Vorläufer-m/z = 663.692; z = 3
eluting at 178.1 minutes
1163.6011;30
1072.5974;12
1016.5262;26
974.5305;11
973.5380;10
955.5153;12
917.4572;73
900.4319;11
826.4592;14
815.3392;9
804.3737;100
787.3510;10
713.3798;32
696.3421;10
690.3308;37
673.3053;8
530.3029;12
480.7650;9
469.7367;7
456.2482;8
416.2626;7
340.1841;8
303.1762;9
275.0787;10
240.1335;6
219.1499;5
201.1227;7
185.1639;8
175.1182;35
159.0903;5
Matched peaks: 175.12 (y1) | 240.13 (b2-H2O) | 275.08 (int NC(cam)) | 303.18 (y2) | 416.26 (y3) | 530.30 (y4) | 673.31 (y5-NH3) | 690.33 (y5) | 713.38 (b6) | 787.35 (y6-NH3) | 804.37 (y6) | 826.46 (b7) | 900.43 (y7-NH3) | 917.46 (y7) | 955.52 (b8-H2O) | 973.54 (b8) | 1016.53 (y8) | 1072.60 (b9) | 1163.60 (y9)
Putative peptide: EKLDNLIFVINC(cam)NLQR - secure
Elemental formula: C87H145N25O26S | Explained intensity: 84% | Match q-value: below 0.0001 | Species: Pseudomonas aeruginosa | Neutral mass: 1988.054 Da | Order not fixed by the main ion series: E1-L6

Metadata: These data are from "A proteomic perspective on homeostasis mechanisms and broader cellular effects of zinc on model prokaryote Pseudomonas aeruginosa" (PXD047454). The sample derives from Pseudomonas aeruginosa PAO1. The sample: material: cells; medium: M9 minimal medium; time: 16 h (mid-log phase). Proteins were subjected to digestion with trypsin. Which instrument? Q Exactive.